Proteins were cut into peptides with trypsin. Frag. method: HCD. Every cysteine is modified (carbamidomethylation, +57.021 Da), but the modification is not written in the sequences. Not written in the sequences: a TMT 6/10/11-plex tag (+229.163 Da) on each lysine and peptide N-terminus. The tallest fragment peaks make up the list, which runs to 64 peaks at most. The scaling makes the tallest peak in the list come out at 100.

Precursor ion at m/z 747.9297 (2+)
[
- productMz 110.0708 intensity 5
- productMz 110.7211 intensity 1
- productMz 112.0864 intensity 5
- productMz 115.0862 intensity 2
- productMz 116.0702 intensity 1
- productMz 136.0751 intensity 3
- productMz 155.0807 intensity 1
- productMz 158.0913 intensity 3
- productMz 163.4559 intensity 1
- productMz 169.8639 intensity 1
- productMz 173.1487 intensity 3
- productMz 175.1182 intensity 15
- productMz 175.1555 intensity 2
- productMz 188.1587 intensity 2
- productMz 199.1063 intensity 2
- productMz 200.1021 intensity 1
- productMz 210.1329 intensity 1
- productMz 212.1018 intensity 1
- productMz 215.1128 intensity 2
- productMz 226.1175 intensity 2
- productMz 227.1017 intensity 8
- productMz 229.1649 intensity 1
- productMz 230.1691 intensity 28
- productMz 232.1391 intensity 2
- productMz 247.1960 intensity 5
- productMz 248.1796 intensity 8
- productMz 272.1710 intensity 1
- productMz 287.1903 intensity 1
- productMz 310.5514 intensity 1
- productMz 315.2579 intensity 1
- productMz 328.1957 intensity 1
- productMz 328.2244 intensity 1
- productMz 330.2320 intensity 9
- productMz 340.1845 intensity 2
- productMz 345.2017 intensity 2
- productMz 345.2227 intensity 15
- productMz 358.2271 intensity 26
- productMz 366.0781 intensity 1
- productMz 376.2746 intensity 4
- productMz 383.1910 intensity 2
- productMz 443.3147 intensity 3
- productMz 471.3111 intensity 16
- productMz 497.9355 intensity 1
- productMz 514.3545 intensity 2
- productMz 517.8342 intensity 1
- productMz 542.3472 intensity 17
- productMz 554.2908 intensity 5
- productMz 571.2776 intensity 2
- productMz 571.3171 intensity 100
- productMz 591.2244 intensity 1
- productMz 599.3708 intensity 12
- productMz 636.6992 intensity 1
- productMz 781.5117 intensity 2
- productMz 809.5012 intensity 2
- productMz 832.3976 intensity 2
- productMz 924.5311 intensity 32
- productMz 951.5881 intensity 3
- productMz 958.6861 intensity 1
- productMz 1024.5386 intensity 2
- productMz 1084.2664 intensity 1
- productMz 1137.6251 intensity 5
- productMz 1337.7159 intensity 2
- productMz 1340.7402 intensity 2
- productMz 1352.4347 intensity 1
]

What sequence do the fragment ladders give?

Precursor at m/z 747.9297 and 2+, hence neutral mass 1493.845 Da.

y series, C-terminal residue first, counted from water plus a proton (19.018):
y1 175.1182: +156.1004 = R
y2 232.1391: +57.0209 = G
y3 345.2227: +113.0836 = L/I
y5 571.3171: +226.0944 = possibly E + P
y ion 1024.5386: +453.2215 = a stretch of undetermined residues
y ion 1137.6251: +113.0865 = L/I
Taking the last y ion from MH+ leaves 357.23 = Q with the terminal +229.16

b series, read from the N-terminus, beginning at a proton (1.007):
b1 358.2271: +357.2198 = Q with the terminal +229.16
b2 471.3111: +113.0840 = L/I
b3 542.3472: +71.0361 = A
b4 599.3708: +57.0236 = G
b6 809.5012: +210.1304 = possibly L/I + P
b7 924.5311: +115.0299 = D

Sequence with mass gaps: QLAG<gap 210.1304>D<gap 226.0944>LGR. L stands for leucine or isoleucine, which have the same mass.

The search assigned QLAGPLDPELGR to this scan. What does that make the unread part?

The gap of 210.1304 is PL, calculated 210.137.
The gap of 226.0944 is PE, calculated 226.095.
Total: 1493.840 Da calculated, 1493.845 Da from the precursor.

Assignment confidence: 99%
Assignments: y1 = 175.1182, y2 = 232.1391, y3 = 345.2227, y5 = 571.3171, y10 = 1024.5386, y11 = 1137.6251, b1 = 358.2271, b2 = 471.3111, b3 = 542.3472, b4 = 599.3708, b6 = 809.5012, b7 = 924.5311, y1-NH3 = 158.0913, y2-NH3 = 215.1128, y3-NH3 = 328.1957, y5-NH3 = 554.2908, a1 = 330.2320, a2 = 443.3147, a3 = 514.3545, a6 = 781.5117, int GP = 155.0807, int PE-CO = 199.1063, int AGP = 226.1175, int PE = 227.1017, int PEL = 340.1845, int GPLD = 383.1910, immonium R-NH3 = 112.0864, tag ion = 230.1691